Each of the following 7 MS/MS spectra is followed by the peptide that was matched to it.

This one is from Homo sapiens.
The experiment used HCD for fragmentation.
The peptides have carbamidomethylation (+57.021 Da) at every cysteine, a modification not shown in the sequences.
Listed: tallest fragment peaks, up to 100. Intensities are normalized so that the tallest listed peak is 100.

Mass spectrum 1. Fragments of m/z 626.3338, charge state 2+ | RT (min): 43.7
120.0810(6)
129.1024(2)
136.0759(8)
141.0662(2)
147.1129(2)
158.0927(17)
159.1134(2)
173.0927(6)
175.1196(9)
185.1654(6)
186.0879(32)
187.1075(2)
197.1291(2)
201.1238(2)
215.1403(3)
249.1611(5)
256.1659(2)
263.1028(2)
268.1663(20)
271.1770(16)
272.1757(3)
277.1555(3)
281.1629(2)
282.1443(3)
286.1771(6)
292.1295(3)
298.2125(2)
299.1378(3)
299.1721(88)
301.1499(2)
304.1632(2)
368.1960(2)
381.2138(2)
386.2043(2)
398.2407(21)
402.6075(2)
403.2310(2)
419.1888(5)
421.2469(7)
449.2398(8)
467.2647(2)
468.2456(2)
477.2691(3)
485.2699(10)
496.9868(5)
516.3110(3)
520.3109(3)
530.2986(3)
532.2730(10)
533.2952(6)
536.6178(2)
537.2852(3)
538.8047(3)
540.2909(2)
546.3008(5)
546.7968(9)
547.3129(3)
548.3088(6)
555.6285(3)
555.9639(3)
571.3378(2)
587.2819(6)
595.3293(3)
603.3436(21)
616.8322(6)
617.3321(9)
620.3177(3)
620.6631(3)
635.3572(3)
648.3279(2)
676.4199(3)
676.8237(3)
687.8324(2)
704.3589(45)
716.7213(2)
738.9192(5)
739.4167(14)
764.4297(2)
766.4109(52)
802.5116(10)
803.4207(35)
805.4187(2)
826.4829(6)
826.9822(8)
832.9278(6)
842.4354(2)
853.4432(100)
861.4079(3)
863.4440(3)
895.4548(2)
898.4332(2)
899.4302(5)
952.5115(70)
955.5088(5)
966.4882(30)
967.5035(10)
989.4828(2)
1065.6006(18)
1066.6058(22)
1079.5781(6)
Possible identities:
1. NALVSYSLVER with an M+1 precursor | 90%
Order taken from the database: N1-A2
Ion assignments: y7 (853.4432); b3 (299.1721); y8 (952.5115); y6 (766.4109); b2 (186.0879); y9 M+1 (1066.6058); b4 (398.2407); y5 (603.3436); y9 (1065.6006); a2 (158.0927); a3 (271.1770); b5 (485.2699); p-NH3 2+ (617.3321); y1 (175.1196); immonium Y (136.0759); p-H2O 2+ (616.8322); y4 (516.3110); b3-NH3 (282.1443); int(VS-CO) (159.1134); y3-NH3 (386.2043); b5-NH3 (468.2456); int(VS) (187.1075); y3 (403.2310); int(SL) (201.1238); b4-NH3 (381.2138); b5-H2O (467.2647); y2 (304.1632); b3-H2O (281.1629)

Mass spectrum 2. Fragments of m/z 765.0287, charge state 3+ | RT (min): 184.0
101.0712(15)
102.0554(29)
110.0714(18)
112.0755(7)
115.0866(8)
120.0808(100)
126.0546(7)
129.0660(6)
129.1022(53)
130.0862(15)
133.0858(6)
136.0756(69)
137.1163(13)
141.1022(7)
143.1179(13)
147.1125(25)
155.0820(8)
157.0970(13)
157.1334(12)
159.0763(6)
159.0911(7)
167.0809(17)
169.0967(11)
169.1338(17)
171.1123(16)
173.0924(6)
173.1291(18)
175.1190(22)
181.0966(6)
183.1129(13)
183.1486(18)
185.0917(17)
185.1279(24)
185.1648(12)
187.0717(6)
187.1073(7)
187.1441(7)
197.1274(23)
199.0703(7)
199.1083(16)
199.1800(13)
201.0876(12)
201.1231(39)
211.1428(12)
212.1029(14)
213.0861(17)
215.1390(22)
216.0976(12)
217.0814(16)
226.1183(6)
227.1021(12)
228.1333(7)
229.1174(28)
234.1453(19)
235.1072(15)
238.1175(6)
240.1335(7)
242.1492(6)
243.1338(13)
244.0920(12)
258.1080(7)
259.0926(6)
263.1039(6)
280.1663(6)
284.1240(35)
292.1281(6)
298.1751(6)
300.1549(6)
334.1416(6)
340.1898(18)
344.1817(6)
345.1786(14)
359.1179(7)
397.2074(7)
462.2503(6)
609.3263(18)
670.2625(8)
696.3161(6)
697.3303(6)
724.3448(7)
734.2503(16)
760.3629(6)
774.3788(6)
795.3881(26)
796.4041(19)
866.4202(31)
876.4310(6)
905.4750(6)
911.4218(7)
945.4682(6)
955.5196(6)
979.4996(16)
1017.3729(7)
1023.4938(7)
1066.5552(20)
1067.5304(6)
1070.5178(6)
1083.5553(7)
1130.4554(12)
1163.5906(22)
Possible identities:
1. VENDEM[Oxidation]PADLPSLAADFVESK | 99%
Species: Homo sapiens | Order taken from the database: V1-E2, N3-D9, V18-E19
Ion assignments: immonium F (120.0808); y1-H2O (129.1022); a2 (201.1231); int(PAD) (284.1240); y8 (866.4202); immonium E (102.0554); b2 (229.1174); y7 (795.3881); y1 (147.1125); y11 (1163.5906); y10 (1066.5552); y2 (234.1453); y5 (609.3263); y9 (979.4996); y1-NH3 (130.0862); y3-H2O (345.1786); b10 (1130.4554); b6-CH4SO (670.2625); int(END) (359.1179); int(PADL) (397.2074); y6 (724.3448); int(AAD) (258.1080); b9 (1017.3729); y4 (462.2503); int(ADL) (300.1549); int(LPS-H2O) (280.1663); int(LPS) (298.1751); y3-H2O 2+ (173.0924)

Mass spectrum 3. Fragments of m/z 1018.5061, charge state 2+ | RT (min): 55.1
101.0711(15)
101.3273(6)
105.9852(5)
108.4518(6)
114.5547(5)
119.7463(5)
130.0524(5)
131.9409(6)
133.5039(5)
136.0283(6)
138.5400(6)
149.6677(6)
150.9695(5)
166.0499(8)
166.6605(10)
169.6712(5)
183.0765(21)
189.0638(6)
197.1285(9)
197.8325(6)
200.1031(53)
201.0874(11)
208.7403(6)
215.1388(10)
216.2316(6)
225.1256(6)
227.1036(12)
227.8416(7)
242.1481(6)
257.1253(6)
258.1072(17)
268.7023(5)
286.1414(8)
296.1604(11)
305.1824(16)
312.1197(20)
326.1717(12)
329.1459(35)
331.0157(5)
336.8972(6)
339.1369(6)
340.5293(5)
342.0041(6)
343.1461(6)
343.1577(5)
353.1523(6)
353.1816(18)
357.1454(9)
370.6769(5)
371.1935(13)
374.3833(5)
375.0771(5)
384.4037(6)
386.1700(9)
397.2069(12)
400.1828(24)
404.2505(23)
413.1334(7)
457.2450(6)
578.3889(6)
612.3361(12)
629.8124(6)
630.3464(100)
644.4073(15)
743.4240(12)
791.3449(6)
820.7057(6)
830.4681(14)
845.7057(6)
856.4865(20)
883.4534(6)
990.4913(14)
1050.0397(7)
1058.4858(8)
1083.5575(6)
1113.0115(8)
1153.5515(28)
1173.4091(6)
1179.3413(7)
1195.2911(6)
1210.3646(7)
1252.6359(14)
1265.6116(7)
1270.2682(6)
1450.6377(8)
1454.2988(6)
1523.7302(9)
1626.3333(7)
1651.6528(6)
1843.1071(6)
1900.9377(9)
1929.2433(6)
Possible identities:
1. AQEALGDVVYCSLPEVGTK | 99%
Species: Homo sapiens | Order taken from the database: A1-Q2, G6-V8, P14-E15, G17-K19
Ion assignments: y6 (630.3464); b2 (200.1031); b3 (329.1459); y10 (1153.5515); b4 (400.1828); y4 (404.2505); b2-NH3 (183.0765); b3-NH3 (312.1197); int(QE) (258.1072); y3 (305.1824); immonium Q (101.0711); y8 (830.4681); y11 (1252.6359); y9 (990.4913); int(EALG) (371.1935); y6-H2O (612.3361); y7 (743.4240); int(PE) (227.1036); int(PEV) (326.1717); int(EA) (201.0874); y14 (1523.7302); int(LGD) (286.1414); b9 (883.4534); int(ALG) (242.1481)

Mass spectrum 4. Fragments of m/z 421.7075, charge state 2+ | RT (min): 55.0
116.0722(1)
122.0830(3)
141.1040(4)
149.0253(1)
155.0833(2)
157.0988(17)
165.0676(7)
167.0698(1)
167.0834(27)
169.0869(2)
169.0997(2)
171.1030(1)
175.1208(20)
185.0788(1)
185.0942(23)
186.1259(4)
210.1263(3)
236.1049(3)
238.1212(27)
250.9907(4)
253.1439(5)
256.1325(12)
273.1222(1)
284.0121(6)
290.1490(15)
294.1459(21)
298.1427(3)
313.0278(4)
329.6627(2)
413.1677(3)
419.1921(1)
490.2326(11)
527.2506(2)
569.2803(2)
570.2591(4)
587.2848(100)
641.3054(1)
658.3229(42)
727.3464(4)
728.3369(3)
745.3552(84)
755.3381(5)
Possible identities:
1. PSAPAEDR | 99%
Species: Homo sapiens | Order taken from the database: none
Ion assignments: y5 (587.2848); y7 (745.3552); y6 (658.3229); b3-H2O (238.1212); b2-H2O (167.0834); b2 (185.0942); y5 2+ (294.1459); y1 (175.1208); a2 (157.0988); y2 (290.1490); b3 (256.1325); y4 (490.2326); y5-NH3 (570.2591); y7-H2O (727.3464); int(AP-CO) (141.1040); int(PAE) (298.1427); int(AP) (169.0997); y6 2+ (329.6627); y3 (419.1921); y2-NH3 (273.1222)

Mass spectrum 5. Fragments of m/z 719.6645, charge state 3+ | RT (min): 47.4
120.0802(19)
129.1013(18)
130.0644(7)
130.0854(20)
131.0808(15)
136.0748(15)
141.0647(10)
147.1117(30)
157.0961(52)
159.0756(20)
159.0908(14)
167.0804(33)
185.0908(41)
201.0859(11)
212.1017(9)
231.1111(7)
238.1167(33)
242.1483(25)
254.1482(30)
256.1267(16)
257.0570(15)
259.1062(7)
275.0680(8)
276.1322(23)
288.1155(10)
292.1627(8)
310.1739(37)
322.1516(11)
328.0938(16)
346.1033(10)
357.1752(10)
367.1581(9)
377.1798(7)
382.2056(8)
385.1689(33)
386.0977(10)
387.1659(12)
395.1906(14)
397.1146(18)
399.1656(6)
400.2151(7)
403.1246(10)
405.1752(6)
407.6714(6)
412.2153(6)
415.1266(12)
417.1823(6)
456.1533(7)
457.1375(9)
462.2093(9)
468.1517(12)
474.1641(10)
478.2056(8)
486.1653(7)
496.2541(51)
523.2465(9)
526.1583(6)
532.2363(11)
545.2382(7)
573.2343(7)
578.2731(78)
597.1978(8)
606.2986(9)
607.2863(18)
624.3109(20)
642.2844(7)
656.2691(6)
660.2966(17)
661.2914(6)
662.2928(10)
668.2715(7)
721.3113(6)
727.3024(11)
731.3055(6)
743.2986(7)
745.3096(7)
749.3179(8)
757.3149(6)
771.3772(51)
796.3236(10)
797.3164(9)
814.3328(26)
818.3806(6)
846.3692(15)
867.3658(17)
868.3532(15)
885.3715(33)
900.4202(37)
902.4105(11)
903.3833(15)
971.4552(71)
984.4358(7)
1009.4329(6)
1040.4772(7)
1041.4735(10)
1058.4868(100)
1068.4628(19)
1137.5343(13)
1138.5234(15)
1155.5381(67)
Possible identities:
1. [Acetyl]-TLQCEASAVPSAEFQWYK | 99%
Species: Homo sapiens | Order taken from the database: T1-C4, E5-A6, S7-A8
Ion assignments: y8 (1058.4868); y9 2+ (578.2731); y7 (971.4552); y9 (1155.5381); int(PS-CO) (157.0961); y3 (496.2541); y5 (771.3772); int(PS) (185.0908); y2 (310.1739); y6 (900.4202); int(PSAE) (385.1689); b8-H2O (885.3715); int(PSA-H2O) (238.1167); int(PS-H2O) (167.0804); y1 (147.1117); b7-H2O (814.3328); int(LQ) (242.1483); int(FQ) (276.1322); y1-NH3 (130.0854); int(AS) (159.0756); y4 (624.3109); immonium F (120.0802); y4-NH3 (607.2863); y1-H2O (129.1013); int(PSAEFQ) (660.2966); int(PSA) (256.1267); int(AS-CO) (131.0808); b8 (903.3833); immonium Y (136.0748); immonium W (159.0908); y9-H2O (1137.5343); int(EFQ-H2O) (387.1659); int(EA) (201.0859); b6-H2O (727.3024); int(PSAEF) (532.2363); int(AS-H2O) (141.0647); int(EAS) (288.1155); int(FQW) (462.2093); y4-H2O (606.2986); y2-H2O (292.1627); int(QWY) (478.2056); y8-H2O (1040.4772); b9-H2O (984.4358); b6 (745.3096); b4 (545.2382); b5-H2O (656.2691); int(EFQ) (405.1752)

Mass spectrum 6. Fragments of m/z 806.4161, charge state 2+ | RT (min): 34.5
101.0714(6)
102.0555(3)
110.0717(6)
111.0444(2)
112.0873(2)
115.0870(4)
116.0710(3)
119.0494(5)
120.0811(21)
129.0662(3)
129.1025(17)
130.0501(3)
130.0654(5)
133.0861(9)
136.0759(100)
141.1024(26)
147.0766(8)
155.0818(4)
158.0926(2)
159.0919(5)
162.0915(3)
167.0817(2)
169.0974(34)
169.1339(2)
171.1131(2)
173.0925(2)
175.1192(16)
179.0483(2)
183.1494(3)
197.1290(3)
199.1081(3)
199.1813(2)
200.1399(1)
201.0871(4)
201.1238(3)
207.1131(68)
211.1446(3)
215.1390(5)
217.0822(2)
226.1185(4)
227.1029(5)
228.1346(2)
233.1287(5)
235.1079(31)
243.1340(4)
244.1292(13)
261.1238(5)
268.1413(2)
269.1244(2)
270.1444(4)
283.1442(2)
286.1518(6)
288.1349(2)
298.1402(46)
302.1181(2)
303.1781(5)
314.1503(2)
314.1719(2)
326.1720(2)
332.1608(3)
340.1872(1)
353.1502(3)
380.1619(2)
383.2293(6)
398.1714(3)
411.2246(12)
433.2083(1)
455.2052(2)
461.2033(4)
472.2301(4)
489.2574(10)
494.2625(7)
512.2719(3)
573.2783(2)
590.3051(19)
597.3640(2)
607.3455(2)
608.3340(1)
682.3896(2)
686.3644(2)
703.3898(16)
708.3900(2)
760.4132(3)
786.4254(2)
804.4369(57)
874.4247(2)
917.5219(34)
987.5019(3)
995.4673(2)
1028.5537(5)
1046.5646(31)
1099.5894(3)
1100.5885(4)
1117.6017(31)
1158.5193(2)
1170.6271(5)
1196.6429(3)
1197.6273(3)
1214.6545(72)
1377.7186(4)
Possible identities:
1. SFYPAEITLTWQR | 99%
Order taken from the database: S1-F2
Ion assignments: immonium Y (136.0759); y10 (1214.6545); a2 (207.1131); y6 (804.4369); int(PAE) (298.1402); int(PA) (169.0974); y7 (917.5219); y8 (1046.5646); b2 (235.1079); y9 (1117.6017); int(PA-CO) (141.1024); immonium F (120.0811); y4 (590.3051); y5 (703.3898); y1 (175.1192); int(PAEI) (411.2246); y3 (489.2574); immonium Q (101.0714); y2-NH3 (286.1518); int(YP-CO) (233.1287); int(YP) (261.1238); immonium W (159.0919); y8-H2O (1028.5537); y2 (303.1781); int(IT) (215.1390); y11 (1377.7186); y3-NH3 (472.2301); int(YPAE) (461.2033); int(AE) (201.0871); int(EI) (243.1340); y9-H2O M+1 (1100.5885); immonium E (102.0555); int(YPA) (332.1608); int(PAEIT) (512.2719); int(IT-H2O) (197.1290); y10-NH3 (1197.6273); y10-H2O (1196.6429); b3 (398.1714); y9-H2O (1099.5894); int(TW) (288.1349); y1-NH3 (158.0926); y6-H2O (786.4254); int(AEI) (314.1719); b3-H2O (380.1619); immonium R-NH3 (112.0873); y5-NH3 (686.3644); y4-NH3 (573.2783); int(AE-CO) (173.0925)

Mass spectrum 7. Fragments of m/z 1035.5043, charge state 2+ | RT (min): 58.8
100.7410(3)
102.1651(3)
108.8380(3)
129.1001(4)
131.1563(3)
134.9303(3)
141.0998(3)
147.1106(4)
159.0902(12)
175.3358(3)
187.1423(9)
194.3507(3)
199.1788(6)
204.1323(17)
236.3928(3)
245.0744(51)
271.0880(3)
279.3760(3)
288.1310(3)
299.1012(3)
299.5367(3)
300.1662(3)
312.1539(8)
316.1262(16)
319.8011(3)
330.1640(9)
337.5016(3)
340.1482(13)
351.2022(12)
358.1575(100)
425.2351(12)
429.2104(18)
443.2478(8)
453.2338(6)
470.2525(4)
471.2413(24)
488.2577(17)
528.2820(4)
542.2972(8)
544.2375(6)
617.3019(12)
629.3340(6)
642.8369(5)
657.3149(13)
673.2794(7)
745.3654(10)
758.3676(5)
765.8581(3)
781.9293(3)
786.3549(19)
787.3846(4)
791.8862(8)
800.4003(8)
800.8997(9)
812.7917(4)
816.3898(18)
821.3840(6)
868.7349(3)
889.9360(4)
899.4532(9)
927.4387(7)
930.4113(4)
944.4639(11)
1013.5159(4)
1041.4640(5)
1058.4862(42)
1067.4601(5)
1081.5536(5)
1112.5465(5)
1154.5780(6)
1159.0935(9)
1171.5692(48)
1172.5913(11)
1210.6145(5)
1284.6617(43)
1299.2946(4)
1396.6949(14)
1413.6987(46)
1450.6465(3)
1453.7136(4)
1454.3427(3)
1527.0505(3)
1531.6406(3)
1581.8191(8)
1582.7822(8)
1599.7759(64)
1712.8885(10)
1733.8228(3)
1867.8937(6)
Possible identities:
1. [Carbamyl]-WQIWELLSTDNPDALPE | 90%
Species: Homo sapiens | Order taken from the database: W1-Q2, S8-E17
Ion assignments: b2 (358.1575); y14 (1599.7759); y11 (1171.5692); y13 (1413.6987); y12 (1284.6617); y10 (1058.4862); b3 (471.2413); b5 (786.3549); b2-H2O (340.1482); b4 (657.3149); immonium W (159.0902); y15 (1712.8885); a2 (330.1640); b6 (899.4532); a3 (443.2478); b3-H2O (453.2338); a5 (758.3676); b8-H2O (1081.5536); y10-NH3 (1041.4640)